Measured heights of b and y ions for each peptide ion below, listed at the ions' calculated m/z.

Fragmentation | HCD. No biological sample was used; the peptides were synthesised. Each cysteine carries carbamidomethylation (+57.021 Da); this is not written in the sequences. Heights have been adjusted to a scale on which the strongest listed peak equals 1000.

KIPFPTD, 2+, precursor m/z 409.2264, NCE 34
134.0448;456 <y1+>
235.0925;526 <y2+>
242.1863;246 <b2+>
243.6574;5 <b4++>
292.1837;6 <b5++>
332.1452;1000 <y3+>
339.2391;145 <b3+>
342.7076;10 <b6++>
479.2137;107 <y4+>
486.3075;655 <b4+>
576.2664;24 <y5+>
583.3602;13 <b5+>
684.4079;6 <b6+>
689.3505;3 <y6+>

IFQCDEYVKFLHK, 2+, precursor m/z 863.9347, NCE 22
261.1598;345 <b2+>
284.1717;684 <y2+>
389.2183;416 <b3+>
397.2558;195 <y3+>
544.3242;406 <y4+>
664.2759;133 <b5+>
669.8292;149 <y10++>
672.4191;470 <y5+>
733.8585;1000 <y11++>
771.4875;205 <y6+>
790.8820;893 <b12++>
793.3185;136 <b6+>
807.3927;742 <y12++>
934.5509;259 <y7+>
956.3818;170 <b7+>
1055.4503;324 <b8+>
1063.5935;213 <y8+>
1178.6205;191 <y9+>
1183.5452;148 <b9+>
1330.6136;140 <b10+>
1338.6511;358 <y10+>
1443.6978;452 <b11+>
1466.7097;243 <y11+>

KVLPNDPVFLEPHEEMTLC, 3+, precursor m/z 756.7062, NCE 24
179.0485;1000 <y1+>
228.1707;3 <b2+>
292.1326;205 <y2+>
341.2547;52 <b3+>
382.7187;20 <b7++>
393.1802;27 <y3+>
432.2529;4 <b8++>
505.7871;17 <b9++>
508.7124;6 <y8++>
524.2207;6 <y4+>
552.3504;2 <b5+>
562.3292;17 <b10++>
626.8505;16 <b11++>
629.7758;3 <y10++>
667.3774;63 <b6+>
703.3099;8 <y11++>
743.9062;9 <b13++>
764.4301;7 <b7+>
808.4276;19 <b14++>
863.4985;44 <b8+>
872.9489;56 <b15++>
919.3648;5 <y7+>
938.4691;117 <b16++>
964.4319;5 <y16++>
988.9930;296 <b17++>
1010.5670;26 <b9+>
1016.4176;39 <y8+>
1045.5350;286 <b18++>
1123.6510;14 <b10+>
1145.4602;13 <y9+>
1252.6936;29 <b11+>
1258.5442;6 <y10+>
1405.6127;8 <y11+>

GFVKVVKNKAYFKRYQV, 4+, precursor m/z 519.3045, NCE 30
118.0863;69 <y1+>
205.0972;275 <b2+>
304.1656;55 <b3+>
347.2057;12 <y5++>
409.2082;8 <y3+>
420.7400;40 <y6++>
432.2605;23 <b4+>
436.7713;39 <b8++>
439.5752;103 <y10+++>
461.2712;10 <b12+++>
482.2735;75 <y11+++>
500.8188;91 <b9++>
502.2716;62 <y7++>
503.9695;12 <b13+++>
515.2963;753 <y12+++>
531.3289;156 <b5+>
536.3373;40 <b10++>
537.7902;200 <y8++>
548.3191;199 <y13+++>
556.0032;32 <b14+++>
565.3093;83 <y4+>
591.0175;756 <y14+++>
601.8376;177 <y9++>
610.3577;43 <b15+++>
617.8690;42 <b11++>
624.0402;1000 <y15+++>
630.3973;112 <b6+>
653.0439;139 <b16+++>
658.8591;351 <y10++>
673.0630;33 <y16+++>
691.4032;21 <b12++>
693.4042;72 <y5+>
722.9066;161 <y11++>
758.4923;20 <b7+>
772.4408;184 <y12++>
821.9750;254 <y13++>
840.4727;65 <y6+>
886.0225;19 <y14++>
1003.5359;47 <y7+>
1074.5731;40 <y8+>

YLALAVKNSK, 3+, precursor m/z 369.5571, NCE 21
147.1128;11 <y1+>
234.1448;7 <y2+>
238.6450;6 <y4++>
277.1547;84 <b2+>
288.1792;10 <y5++>
323.6978;107 <y6++>
348.1878;49 <y3+>
348.1918;49 <b3+>
380.2398;192 <y7++>
380.2418;192 <b7++>
415.7584;1000 <y8++>
461.2758;4 <b4+>
472.3004;684 <y9++>
476.2827;70 <y4+>
532.3130;6 <b5+>
575.3511;90 <y5+>
631.3813;4 <b6+>
646.3882;230 <y6+>
759.4723;58 <y7+>
759.4763;58 <b7+>
830.5094;18 <y8+>

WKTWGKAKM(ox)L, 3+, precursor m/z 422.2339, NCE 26
132.1019;222 <y1+>
279.1373;145 <y2+>
303.6858;44 <y5++>
315.1815;78 <b2+>
332.1965;50 <y6++>
394.2161;18 <b6++>
407.2323;856 <y3+>
416.2292;219 <b3+>
425.2362;105 <y7++>
475.7600;886 <y8++>
478.2694;237 <y4+>
493.7822;139 <b8++>
539.8075;1000 <y9++>
567.2999;68 <b9++>
606.3643;41 <y5+>
659.3300;15 <b5+>
663.3858;301 <y6+>
849.4651;87 <y7+>
950.5128;63 <y8+>

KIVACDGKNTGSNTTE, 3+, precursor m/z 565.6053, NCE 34
148.0604;1000 <y1+>
242.1863;111 <b2+>
249.1081;532 <y2+>
341.2547;184 <b3+>
412.2918;108 <b4+>
493.7580;27 <b9++>
544.2819;21 <b10++>
572.3225;49 <b5+>
572.7926;33 <b11++>
616.3086;92 <b12++>
673.3301;224 <b13++>
687.3494;124 <b6+>
709.2999;56 <y7+>
723.8539;56 <b14++>
744.3709;56 <b7+>
872.4658;46 <b8+>